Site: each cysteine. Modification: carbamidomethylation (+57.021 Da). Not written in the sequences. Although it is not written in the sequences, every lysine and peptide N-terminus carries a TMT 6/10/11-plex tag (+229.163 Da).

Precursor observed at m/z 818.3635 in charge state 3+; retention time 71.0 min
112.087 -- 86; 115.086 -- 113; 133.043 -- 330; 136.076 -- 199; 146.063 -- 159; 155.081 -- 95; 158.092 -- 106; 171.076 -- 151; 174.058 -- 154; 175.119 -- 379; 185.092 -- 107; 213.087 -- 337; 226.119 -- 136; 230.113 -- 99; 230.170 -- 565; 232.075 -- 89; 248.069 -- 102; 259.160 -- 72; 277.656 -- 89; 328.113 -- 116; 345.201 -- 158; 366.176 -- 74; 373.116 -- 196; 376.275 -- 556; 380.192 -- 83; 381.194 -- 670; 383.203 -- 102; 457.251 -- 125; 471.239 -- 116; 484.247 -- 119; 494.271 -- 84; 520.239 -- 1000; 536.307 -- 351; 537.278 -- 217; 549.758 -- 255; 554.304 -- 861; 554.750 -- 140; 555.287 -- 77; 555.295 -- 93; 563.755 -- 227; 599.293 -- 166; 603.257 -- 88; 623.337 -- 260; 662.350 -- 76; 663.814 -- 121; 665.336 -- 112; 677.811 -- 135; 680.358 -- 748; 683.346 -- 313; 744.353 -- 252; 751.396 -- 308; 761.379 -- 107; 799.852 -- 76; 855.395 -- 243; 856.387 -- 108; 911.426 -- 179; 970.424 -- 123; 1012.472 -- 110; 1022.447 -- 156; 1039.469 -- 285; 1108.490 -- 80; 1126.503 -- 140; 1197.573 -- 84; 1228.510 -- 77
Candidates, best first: {"MREDYDSVEQ[Deamidated]DGDEPGPQR": 0.98}
Modified residues: deamidation on Q10
Formula: C97[13C]4H154N27[15N]O41S
Theoretical neutral mass: 2452.0652 Da
Mass error: +1.4 ppm
Matched intensity: 54%
Bond coverage: 12 of 18
Protein match: RNA-binding protein 8A (RBM8A, Q9Y5S9)
Species: Homo sapiens
Residues whose order the peaks leave open: M1-R2, E3-D4, Y5-D6, G12-D13, G16-Q18
Matched peaks:
* 112.087 = Imm-R-NH3
* 136.076 = Imm-Y
* 155.081 = int. PG
* 158.092 = y1-NH3
* 175.119 = y1
* 226.119 = int. PQ
* 230.170 = tag ion
* 259.160 = b2++
* 277.656 = y5++
* 380.192 = int. PGPQ
* 381.194 = b4++
* 383.203 = y3-NH3
* 457.251 = y4
* 520.239 = b6++
* 537.278 = y5-NH3
* 554.304 = y5
* 554.750 = b7-H2O++
* 563.755 = b7++
* 665.336 = y6-H2O
* 677.811 = b9++
* 683.346 = y6
* 744.353 = b4-NH3
* 761.379 = b4
* 799.852 = b11++
* 855.395 = y8
* 970.424 = y9
* 1022.447 = b6-NH3
* 1039.469 = b6
* 1108.490 = b7-H2O
* 1126.503 = b7
* 1228.510 = y11

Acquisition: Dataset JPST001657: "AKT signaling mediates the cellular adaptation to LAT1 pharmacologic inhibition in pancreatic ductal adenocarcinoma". Sample origin: Homo sapiens. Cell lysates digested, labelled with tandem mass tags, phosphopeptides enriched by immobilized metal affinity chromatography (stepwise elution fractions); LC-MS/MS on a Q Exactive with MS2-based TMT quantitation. Recorded for this sample: strain: MIA PaCa-2; material: cells. Digestion of the proteins employed trypsin. Data were collected on Q Exactive.